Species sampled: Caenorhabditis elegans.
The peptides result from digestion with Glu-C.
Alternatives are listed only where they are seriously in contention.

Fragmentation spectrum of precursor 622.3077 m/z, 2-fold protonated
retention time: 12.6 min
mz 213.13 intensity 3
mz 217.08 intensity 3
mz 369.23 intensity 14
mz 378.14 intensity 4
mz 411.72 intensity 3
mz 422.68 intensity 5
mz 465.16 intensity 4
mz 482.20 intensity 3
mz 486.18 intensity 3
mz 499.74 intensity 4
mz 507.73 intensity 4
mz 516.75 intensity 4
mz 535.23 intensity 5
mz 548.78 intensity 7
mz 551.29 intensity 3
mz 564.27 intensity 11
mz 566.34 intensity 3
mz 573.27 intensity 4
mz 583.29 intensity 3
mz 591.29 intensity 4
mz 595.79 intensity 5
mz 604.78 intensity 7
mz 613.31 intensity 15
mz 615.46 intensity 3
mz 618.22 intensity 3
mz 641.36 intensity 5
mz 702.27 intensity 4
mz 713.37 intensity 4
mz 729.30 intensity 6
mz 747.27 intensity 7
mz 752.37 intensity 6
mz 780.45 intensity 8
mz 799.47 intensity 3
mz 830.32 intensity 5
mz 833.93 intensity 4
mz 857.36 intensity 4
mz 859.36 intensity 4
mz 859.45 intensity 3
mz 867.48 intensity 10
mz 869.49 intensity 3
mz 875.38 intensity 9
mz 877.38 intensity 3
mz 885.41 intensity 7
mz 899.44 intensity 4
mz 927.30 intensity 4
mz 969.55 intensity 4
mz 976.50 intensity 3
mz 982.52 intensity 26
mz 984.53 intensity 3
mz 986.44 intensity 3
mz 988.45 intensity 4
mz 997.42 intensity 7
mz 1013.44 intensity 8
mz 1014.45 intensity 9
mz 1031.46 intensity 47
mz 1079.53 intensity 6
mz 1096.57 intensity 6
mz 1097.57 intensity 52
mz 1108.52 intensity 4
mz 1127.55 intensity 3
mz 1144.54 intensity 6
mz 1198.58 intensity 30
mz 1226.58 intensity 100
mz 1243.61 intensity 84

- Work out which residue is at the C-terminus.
  Glutamate, i.e. E.

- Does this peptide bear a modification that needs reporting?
  No, none to report.

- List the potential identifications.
  VLGVKPDASDNE
Certainty: confident
Also possible: none close

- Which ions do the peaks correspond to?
  m/z 486.18: int PDASD
m/z 507.73: y10-NH3(2+)
m/z 548.78: b11(2+)
m/z 564.27: y11-NH3(2+)
m/z 613.31: p-H2O(2+)
m/z 747.27: y7
m/z 780.45: b8
m/z 857.36: y8-H2O
m/z 867.48: b9
m/z 875.38: y8
m/z 982.52: b10
m/z 1013.44: y10-H2O
m/z 1014.45: y10-NH3
m/z 1031.46: y10
m/z 1079.53: b11-NH3
m/z 1096.57: b11
m/z 1144.54: y11
m/z 1243.61: p

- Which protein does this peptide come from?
  DNaJ domain (Prokaryotic heat shock protein) (dnj-12, O45502), residues 10 to 21.

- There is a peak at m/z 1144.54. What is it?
  m/z 1144.54 is identified as y11, representing the last 11 residues (LGVKPDASDNE), charge 1+.

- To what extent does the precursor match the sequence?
  Expected m/z 622.3119; deviation -6.7 ppm.

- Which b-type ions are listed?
  b8, b9, b10 and b11.